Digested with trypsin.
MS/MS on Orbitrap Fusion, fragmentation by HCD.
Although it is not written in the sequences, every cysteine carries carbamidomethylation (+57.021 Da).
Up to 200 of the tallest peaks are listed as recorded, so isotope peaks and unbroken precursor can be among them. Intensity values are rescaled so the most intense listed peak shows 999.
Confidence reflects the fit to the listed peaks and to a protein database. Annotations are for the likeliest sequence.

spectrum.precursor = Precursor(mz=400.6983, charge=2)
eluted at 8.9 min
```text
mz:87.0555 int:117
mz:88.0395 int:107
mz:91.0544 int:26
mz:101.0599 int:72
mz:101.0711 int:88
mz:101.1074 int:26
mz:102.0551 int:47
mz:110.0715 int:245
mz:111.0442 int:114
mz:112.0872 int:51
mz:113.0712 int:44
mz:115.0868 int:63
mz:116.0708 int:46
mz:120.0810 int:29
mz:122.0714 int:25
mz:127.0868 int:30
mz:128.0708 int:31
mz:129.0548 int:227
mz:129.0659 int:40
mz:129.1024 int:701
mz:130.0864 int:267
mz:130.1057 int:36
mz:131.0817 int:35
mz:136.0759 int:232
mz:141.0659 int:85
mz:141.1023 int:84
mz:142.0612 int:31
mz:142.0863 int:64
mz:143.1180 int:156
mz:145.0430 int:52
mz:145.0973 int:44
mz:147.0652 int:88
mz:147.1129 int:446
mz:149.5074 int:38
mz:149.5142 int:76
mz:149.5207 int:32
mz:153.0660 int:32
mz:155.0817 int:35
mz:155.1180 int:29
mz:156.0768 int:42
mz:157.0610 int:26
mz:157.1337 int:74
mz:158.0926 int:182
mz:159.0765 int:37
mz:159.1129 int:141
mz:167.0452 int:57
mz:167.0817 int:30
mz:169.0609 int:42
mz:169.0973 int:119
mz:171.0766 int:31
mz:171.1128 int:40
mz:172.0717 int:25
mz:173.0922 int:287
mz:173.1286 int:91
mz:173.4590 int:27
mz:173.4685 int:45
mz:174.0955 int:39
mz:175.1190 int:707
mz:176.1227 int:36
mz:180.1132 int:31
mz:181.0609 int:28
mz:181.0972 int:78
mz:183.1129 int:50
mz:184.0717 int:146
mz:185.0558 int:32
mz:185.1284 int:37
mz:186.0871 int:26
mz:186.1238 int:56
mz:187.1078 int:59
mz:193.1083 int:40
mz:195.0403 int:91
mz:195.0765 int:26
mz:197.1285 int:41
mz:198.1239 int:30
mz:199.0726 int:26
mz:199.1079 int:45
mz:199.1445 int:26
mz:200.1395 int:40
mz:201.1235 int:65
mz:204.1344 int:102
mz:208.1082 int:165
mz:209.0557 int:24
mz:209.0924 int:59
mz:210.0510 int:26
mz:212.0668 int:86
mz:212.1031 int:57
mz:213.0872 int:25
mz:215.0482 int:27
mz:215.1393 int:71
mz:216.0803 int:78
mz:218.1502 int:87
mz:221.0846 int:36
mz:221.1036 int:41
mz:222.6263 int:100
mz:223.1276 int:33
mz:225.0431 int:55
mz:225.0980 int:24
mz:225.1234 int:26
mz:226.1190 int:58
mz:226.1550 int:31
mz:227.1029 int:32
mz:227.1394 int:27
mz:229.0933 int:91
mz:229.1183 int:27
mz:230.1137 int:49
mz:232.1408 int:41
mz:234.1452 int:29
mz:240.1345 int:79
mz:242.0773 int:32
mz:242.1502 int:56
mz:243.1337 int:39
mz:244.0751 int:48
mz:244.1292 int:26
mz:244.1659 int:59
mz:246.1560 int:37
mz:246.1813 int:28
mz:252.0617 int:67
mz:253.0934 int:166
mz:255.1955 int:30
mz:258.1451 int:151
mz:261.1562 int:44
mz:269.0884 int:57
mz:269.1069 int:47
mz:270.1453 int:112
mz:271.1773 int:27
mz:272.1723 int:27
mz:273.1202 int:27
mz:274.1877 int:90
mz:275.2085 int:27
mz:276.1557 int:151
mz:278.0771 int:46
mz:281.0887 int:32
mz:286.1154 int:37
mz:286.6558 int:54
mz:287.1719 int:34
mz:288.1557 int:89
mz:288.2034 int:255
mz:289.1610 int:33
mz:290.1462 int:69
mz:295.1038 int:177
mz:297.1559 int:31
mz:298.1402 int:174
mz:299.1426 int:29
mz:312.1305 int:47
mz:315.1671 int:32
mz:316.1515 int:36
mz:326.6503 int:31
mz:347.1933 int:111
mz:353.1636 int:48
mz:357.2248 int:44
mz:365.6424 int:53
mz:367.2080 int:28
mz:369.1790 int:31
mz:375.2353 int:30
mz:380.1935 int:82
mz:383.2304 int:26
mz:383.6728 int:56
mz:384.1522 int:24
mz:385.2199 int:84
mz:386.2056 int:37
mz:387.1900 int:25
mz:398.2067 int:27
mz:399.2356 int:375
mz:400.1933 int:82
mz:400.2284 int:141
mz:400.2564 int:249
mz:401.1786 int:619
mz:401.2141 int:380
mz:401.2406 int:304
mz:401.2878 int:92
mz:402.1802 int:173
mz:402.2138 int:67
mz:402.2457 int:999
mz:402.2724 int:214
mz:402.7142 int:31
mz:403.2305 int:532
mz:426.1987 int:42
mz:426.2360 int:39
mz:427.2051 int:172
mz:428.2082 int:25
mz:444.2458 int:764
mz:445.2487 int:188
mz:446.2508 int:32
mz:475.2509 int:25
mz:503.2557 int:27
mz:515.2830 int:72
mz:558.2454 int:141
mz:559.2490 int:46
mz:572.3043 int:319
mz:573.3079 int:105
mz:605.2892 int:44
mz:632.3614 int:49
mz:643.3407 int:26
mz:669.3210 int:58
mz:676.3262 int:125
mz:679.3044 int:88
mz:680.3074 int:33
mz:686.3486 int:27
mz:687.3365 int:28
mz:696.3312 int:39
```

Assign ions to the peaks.
147.1129	y1 +K
276.1557	y2 +E
347.1933	y3 +A
444.2458	y4 +P
222.6263	y4(2+)
515.2830	y5 +A
258.1451	y5(2+)
572.3043	y6 +G
286.6558	y6(2+)
686.3486	y7 +N
229.0933	b2 +NN
286.1154	b3 +G
129.1024	y1-H2O
130.0864	y1-NH3
426.2360	y4-H2O
669.3210	y7-NH3
212.0668	b2-NH3
269.0884	b3-NH3
87.0555	a1
226.1190	int. GAP
240.1345	int. APA
297.1559	int. GAPA
298.1402	int. PAE
369.1790	int. APAE
101.1074	imm(K)
102.0551	imm(E)
130.1057	y1-H2O M+1
223.1276	y4(2+) M+1
299.1426	int. PAE M+1
445.2487	y4 M+1
446.2508	y4 M+2
573.3079	y6 M+1

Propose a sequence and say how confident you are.
NNGAPAEK, probability 0.99

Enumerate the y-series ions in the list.
y1, y2, y3, y4, y5, y6 and y7.

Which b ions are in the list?
b2 and b3.